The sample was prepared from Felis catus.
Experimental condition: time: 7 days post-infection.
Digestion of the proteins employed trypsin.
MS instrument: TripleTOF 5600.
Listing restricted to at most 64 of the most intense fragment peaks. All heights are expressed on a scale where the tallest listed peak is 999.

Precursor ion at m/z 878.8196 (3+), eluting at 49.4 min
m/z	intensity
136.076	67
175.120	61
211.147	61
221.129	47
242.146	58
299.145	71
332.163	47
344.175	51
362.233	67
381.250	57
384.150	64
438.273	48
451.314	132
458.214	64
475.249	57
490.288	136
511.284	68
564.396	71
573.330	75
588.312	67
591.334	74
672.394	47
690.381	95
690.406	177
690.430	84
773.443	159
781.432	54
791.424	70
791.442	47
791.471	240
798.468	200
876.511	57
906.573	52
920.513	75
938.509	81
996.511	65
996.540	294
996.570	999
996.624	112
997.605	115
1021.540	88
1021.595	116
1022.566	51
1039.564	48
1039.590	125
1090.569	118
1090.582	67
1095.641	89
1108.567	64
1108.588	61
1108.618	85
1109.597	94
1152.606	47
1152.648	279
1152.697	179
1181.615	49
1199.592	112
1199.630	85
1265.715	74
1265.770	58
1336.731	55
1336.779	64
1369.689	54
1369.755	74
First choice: (+304.21)-GQTVTFTC(+57.02)VAIGVPTPIINWR, secure
PTMs: an iTRAQ 8-plex tag on the N-terminus and carbamidomethylation on C8
Elemental formula: C113[13C]7H192N31[15N]O32S
Mass error: +2.4 ppm
Intensity explained: 50%
Backbone bonds with an ion: 16 of 20
Taxon: Felis catus
Measured neutral mass: 2633.437 Da
Stretches of unproven order: P14-T15, P16-I18, N19-W20
What each peak is:
- 175.120: y1
- 242.146: AIG internal
- 344.175: y2-17
- 362.233: b1
- 458.214: y3-17
- 475.249: y3
- 490.288: b2
- 573.330: b3-18
- 591.334: b3
- 672.394: b4-18
- 690.406: b4
- 773.443: b5-18
- 781.432: y6-17
- 791.442: b5
- 798.468: y6
- 920.513: b6-18
- 938.509: b6
- 996.570: y8
- 1022.566: y18(2+)
- 1039.564: b7
- 1095.641: y9
- 1152.648: y10
- 1181.615: b8-18
- 1199.592: b8
- 1265.715: y11
- 1336.779: y12
- 1369.689: b10